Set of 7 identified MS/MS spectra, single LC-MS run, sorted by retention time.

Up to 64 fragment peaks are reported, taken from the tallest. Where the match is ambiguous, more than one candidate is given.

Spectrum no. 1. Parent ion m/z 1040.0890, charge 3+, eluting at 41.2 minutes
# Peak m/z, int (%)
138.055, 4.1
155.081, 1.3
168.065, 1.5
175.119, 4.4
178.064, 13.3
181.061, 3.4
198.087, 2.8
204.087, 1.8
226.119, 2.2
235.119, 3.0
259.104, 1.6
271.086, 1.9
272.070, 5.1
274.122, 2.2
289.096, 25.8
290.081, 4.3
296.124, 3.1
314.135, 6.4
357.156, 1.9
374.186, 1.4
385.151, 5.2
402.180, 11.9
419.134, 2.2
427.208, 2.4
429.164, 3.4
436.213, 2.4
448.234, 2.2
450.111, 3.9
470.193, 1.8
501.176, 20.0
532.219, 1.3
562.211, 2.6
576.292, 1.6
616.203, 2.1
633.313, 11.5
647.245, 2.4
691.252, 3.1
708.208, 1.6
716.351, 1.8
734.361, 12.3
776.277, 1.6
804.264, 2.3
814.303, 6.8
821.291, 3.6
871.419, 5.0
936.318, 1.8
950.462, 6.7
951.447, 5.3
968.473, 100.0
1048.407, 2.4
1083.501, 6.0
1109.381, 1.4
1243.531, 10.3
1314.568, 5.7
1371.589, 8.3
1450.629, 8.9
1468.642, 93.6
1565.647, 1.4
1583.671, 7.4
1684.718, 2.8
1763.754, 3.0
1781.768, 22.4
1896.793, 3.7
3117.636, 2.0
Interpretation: C[Carbamidomethyl]QLC[Carbamidomethyl]EC[Carbamidomethyl]SGNIDPTDPGAC[Carbamidomethyl]DPHTGQC[Carbamidomethyl]LR (prob. 0.99)
Peak annotations: [(175.119, "y1"), (448.234, "y3"), (576.292, "y4"), (633.313, "y5"), (734.361, "y6"), (871.419, "y7"), (436.213, "y7^2"), (968.473, "y8"), (1083.501, "y9"), (1243.531, "y10"), (1314.568, "y11"), (1371.589, "y12"), (1468.642, "y13"), (1583.671, "y14"), (1684.718, "y15"), (1781.768, "y16"), (1896.793, "y17"), (289.096, "b2"), (402.180, "b3"), (562.211, "b4"), (691.252, "b5"), (1109.381, "b9"), (716.351, "y6-H2O"), (427.208, "y7-H2O^2"), (950.462, "y8-H2O"), (951.447, "y8-NH3"), (1450.629, "y13-H2O"), (1565.647, "y14-H2O"), (1763.754, "y16-H2O"), (271.086, "b2-H2O"), (272.070, "b2-NH3"), (385.151, "b3-NH3"), (374.186, "a3"), (155.081, "internal PG"), (226.119, "internal PGA"), (235.119, "internal PH"), (259.104, "internal SGN"), (274.122, "internal LC[Carbamidomethyl]"), (290.081, "internal C[Carbamidomethyl]E"), (296.124, "internal DPT-H2O"), (314.135, "internal DPT"), (419.134, "internal C[Carbamidomethyl]SGN"), (429.164, "internal DPTD"), (450.111, "internal C[Carbamidomethyl]EC[Carbamidomethyl]"), (501.176, "internal PGAC[Carbamidomethyl]D")]

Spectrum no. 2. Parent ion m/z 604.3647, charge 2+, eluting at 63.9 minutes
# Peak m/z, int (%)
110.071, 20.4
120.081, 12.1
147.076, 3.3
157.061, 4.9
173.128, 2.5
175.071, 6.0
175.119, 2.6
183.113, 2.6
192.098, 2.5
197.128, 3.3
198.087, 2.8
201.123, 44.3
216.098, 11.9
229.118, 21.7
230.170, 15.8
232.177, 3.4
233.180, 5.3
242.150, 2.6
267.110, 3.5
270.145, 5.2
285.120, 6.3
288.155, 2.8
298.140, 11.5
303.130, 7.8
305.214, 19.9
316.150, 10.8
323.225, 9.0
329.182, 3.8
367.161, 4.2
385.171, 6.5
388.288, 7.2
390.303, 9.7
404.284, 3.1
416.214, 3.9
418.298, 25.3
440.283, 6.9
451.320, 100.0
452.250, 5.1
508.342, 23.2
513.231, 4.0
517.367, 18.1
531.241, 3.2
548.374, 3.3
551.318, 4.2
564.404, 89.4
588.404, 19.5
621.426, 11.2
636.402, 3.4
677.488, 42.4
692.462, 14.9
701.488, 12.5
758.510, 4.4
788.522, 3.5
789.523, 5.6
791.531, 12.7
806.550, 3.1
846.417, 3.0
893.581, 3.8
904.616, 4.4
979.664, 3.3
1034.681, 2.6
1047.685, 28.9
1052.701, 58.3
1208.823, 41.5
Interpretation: DLSSQLLK[TMTpro] (prob. 0.98)
Peak annotations: [(451.320, "y1"), (564.404, "y2"), (677.488, "y3"), (229.118, "b2"), (316.150, "b3"), (531.241, "b5"), (788.522, "y4-NH3"), (298.140, "b3-H2O"), (385.171, "b4-H2O"), (513.231, "b5-H2O"), (201.123, "a2"), (288.155, "a3"), (147.076, "internal SS-CO"), (157.061, "internal SS-H2O"), (175.071, "internal SS"), (198.087, "internal SQ-H2O"), (216.098, "internal SQ"), (242.150, "internal QL"), (285.120, "internal SSQ-H2O"), (303.130, "internal SSQ"), (329.182, "internal SQL"), (416.214, "internal LSSQ"), (305.214, "intact tag")]

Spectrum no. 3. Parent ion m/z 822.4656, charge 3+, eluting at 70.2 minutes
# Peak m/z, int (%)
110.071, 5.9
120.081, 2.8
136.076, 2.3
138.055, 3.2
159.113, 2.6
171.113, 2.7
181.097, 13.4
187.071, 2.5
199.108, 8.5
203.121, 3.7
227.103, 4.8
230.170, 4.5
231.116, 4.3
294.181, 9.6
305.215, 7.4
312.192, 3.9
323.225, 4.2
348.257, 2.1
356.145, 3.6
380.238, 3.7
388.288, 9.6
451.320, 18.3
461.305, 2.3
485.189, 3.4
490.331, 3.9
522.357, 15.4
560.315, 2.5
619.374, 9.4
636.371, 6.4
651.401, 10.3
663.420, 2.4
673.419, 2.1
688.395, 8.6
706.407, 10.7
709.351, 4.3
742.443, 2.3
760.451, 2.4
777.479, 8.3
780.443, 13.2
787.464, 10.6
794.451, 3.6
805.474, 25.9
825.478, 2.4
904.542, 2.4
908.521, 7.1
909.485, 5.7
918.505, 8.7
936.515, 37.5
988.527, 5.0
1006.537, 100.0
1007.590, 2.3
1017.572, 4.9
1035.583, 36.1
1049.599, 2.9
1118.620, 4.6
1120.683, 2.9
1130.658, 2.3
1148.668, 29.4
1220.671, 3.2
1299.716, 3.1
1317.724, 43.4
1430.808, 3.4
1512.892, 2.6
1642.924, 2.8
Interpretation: K[TMTpro]GESVMVLPTLPEEEAK[TMTpro] (prob. 0.98)
Peak annotations: [(451.320, "y1"), (522.357, "y2"), (651.401, "y3"), (780.443, "y4"), (909.485, "y5"), (1006.537, "y6"), (560.315, "y7^2"), (1220.671, "y8"), (1317.724, "y9"), (1430.808, "y10"), (988.527, "y15^2"), (490.331, "b2"), (619.374, "b3"), (706.407, "b4"), (805.474, "b5"), (936.515, "b6"), (1035.583, "b7"), (1148.668, "b8"), (1299.716, "y9-H2O"), (688.395, "b4-H2O"), (787.464, "b5-H2O"), (918.505, "b6-H2O"), (1017.572, "b7-H2O"), (1130.658, "b8-H2O"), (777.479, "a5"), (908.521, "a6"), (1007.590, "a7"), (171.113, "internal PT-CO"), (181.097, "internal PT-H2O"), (187.071, "internal GE"), (199.108, "internal PT"), (203.121, "internal VM-CO"), (227.103, "internal PE"), (231.116, "internal VM"), (294.181, "internal LPT-H2O"), (312.192, "internal LPT"), (356.145, "internal PEE"), (485.189, "internal PEEE"), (305.215, "intact tag")]

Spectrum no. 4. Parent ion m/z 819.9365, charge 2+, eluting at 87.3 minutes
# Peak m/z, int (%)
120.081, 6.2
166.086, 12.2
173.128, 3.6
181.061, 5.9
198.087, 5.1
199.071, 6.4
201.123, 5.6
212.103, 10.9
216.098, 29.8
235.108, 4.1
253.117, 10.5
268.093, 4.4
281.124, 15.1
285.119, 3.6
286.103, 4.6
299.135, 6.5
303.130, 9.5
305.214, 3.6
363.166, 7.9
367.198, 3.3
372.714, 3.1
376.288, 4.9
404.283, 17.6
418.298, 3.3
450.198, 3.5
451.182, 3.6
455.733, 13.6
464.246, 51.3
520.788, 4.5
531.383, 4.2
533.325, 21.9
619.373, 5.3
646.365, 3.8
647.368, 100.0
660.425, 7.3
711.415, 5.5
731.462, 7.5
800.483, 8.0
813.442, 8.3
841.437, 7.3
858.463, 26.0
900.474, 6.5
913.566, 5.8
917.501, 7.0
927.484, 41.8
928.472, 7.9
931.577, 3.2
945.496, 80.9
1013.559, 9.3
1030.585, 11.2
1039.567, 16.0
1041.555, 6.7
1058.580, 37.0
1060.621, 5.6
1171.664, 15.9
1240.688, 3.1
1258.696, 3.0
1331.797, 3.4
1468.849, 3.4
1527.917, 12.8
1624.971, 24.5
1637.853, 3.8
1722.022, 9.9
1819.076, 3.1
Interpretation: [TMTpro]-VENPNSLISQSF (prob. 0.99)
Peak annotations: [(166.086, "y1"), (253.117, "y2"), (404.283, "b1"), (533.325, "b2"), (647.368, "b3"), (858.463, "b5"), (945.496, "b6"), (1058.580, "b7"), (1171.664, "b8"), (1258.696, "b9"), (235.108, "y2-H2O"), (363.166, "y3-H2O"), (450.198, "y4-H2O"), (451.182, "y4-NH3"), (841.437, "b5-NH3"), (927.484, "b6-H2O"), (928.472, "b6-NH3"), (1041.555, "b7-NH3"), (1240.688, "b9-H2O"), (376.288, "a1"), (619.373, "a3"), (917.501, "a6"), (1030.585, "a7"), (173.128, "internal SL-CO"), (198.087, "internal SQ-H2O"), (201.123, "internal SL"), (212.103, "internal NP"), (216.098, "internal SQ"), (281.124, "internal PNS-H2O"), (285.119, "internal SQS-H2O"), (299.135, "internal PNS"), (303.130, "internal SQS"), (120.081, "F immonium"), (305.214, "intact tag")]

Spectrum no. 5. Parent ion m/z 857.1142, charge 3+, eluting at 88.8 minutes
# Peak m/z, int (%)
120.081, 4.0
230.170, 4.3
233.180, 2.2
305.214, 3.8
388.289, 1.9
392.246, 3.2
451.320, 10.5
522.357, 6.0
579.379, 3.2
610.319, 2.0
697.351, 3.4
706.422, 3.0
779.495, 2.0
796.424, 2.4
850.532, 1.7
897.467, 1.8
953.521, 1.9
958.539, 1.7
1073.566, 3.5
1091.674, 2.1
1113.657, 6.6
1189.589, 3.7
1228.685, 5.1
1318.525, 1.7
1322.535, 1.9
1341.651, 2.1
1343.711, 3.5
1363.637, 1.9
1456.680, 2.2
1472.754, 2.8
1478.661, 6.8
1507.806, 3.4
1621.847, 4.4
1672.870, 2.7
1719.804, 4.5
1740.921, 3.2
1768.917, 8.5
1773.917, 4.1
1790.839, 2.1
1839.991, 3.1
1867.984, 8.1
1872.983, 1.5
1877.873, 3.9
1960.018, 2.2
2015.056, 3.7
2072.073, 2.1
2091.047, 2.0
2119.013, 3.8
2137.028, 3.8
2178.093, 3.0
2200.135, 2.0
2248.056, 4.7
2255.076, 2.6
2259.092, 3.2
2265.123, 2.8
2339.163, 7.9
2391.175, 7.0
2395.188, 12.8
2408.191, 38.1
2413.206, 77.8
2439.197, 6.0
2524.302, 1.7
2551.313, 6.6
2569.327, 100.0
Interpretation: [TMTpro]-SSMSVTSLEDDLQASIQK[TMTpro] plus a sodium ion in place of a proton (+21.982 Da), site not determined (prob. 0.90)
Peak annotations: [(451.320, "y1"), (579.379, "y2"), (779.495, "y4"), (850.532, "y5"), (1091.674, "y7"), (1228.685, "y8"), (1343.711, "y9"), (1472.754, "y10"), (1672.870, "y12"), (1773.917, "y13"), (1872.983, "y14"), (1960.018, "y15"), (2091.047, "y16"), (2178.093, "y17"), (392.246, "b1"), (610.319, "b3"), (697.351, "b4"), (796.424, "b5"), (897.467, "b6"), (1341.651, "b10"), (1478.661, "b11"), (1719.804, "b13"), (1790.839, "b14"), (1877.873, "b15"), (2119.013, "b17"), (2569.327, "precursor"), (305.214, "intact tag")]

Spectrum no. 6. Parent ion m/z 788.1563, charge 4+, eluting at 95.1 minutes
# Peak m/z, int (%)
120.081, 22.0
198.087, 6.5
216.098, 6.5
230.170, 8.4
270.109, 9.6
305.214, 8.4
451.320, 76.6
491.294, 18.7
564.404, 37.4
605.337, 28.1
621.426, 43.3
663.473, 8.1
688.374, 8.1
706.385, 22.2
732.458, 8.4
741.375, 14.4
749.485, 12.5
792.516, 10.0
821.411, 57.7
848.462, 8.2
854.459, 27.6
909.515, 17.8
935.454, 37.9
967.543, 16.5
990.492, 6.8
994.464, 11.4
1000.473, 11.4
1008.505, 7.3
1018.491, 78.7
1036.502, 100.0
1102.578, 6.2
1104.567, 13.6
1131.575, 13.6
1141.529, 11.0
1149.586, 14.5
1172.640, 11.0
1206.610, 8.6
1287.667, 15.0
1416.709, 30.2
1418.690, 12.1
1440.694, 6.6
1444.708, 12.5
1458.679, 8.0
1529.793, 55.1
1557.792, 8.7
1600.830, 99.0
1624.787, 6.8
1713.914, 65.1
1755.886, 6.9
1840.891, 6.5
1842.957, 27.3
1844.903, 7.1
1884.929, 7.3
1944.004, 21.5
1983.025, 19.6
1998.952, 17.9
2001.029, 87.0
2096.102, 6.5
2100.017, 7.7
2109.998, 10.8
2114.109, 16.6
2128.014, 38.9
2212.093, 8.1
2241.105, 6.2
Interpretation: [TMTpro]-WNTDNTLGTEIAIEDQIC[Carbamidomethyl]QGLK[TMTpro] with a sodium ion in place of a proton (+21.982 Da) (unlocalised) (prob. 0.90)
Peak annotations: [(451.320, "y1"), (564.404, "y2"), (621.426, "y3"), (749.485, "y4"), (909.515, "y5"), (1287.667, "y8"), (1416.709, "y9"), (1529.793, "y10"), (1600.830, "y11"), (1713.914, "y12"), (1842.957, "y13"), (1944.004, "y14"), (2001.029, "y15"), (2114.109, "y16"), (491.294, "b1"), (605.337, "b2"), (706.385, "b3"), (821.411, "b4"), (935.454, "b5"), (1036.502, "b6"), (1149.586, "b7"), (1206.610, "b8"), (2128.014, "b16"), (2241.105, "b17"), (732.458, "y4-NH3"), (848.462, "y12-H2O^2"), (1983.025, "y15-H2O"), (2096.102, "y16-H2O"), (688.374, "b3-H2O"), (1018.491, "b6-H2O"), (1131.575, "b7-H2O"), (1418.690, "b10-H2O"), (2109.998, "b16-H2O"), (1008.505, "a6"), (2100.017, "a16"), (198.087, "internal NT-H2O"), (216.098, "internal NT"), (305.214, "intact tag")]

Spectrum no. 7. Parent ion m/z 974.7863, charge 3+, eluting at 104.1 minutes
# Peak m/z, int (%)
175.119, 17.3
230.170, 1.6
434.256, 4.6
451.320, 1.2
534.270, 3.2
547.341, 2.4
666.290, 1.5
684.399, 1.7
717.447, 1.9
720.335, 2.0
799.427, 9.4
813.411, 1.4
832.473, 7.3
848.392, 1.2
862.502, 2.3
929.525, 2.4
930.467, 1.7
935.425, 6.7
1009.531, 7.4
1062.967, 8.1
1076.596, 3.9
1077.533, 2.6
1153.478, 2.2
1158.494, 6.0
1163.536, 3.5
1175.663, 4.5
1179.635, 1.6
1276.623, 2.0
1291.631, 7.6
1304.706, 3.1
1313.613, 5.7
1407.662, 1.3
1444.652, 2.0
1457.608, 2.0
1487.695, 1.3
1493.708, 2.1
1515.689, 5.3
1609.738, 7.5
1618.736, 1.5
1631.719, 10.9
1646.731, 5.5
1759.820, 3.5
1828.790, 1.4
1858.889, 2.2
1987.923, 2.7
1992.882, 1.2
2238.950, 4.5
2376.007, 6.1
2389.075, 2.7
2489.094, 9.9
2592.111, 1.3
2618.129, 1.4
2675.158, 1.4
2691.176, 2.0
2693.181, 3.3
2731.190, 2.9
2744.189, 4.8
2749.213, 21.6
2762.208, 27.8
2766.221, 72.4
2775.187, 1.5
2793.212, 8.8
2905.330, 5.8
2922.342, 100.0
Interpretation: [TMTpro]-ELHDMFVDMAMLVESQGEMIDR and a sodium ion in place of a proton (+21.982 Da), position not fixed by the fragments (prob. 0.90)
Peak annotations: [(175.119, "y1"), (534.270, "y4"), (720.335, "y6"), (848.392, "y7"), (935.425, "y8"), (1163.536, "y10"), (1276.623, "y11"), (1407.662, "y12"), (1609.738, "y14"), (1992.882, "y17"), (2238.950, "y19"), (2376.007, "y20"), (2489.094, "y21"), (434.256, "b1"), (547.341, "b2"), (684.399, "b3"), (799.427, "b4"), (930.467, "b5"), (1077.533, "b6"), (1313.613, "b8"), (1444.652, "b9"), (1515.689, "b10"), (1646.731, "b11"), (1759.820, "b12"), (1858.889, "b13"), (1987.923, "b14"), (2389.075, "b18"), (1828.790, "y16-NH3"), (2731.190, "b21-NH3"), (1487.695, "a10"), (1618.736, "a11"), (2922.342, "precursor")]

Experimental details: The sample was prepared from Rattus norvegicus. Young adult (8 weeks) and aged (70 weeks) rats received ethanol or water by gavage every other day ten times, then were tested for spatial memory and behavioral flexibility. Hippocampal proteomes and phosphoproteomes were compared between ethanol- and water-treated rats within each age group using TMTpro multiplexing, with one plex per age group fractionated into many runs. Experimental condition: material: hippocampus; time: young adult (8 weeks old at start); tmt mix: ethanol gavage and water gavage rats; fraction: 22. Protease used: trypsin. Instrument for these spectra: Q Exactive HF.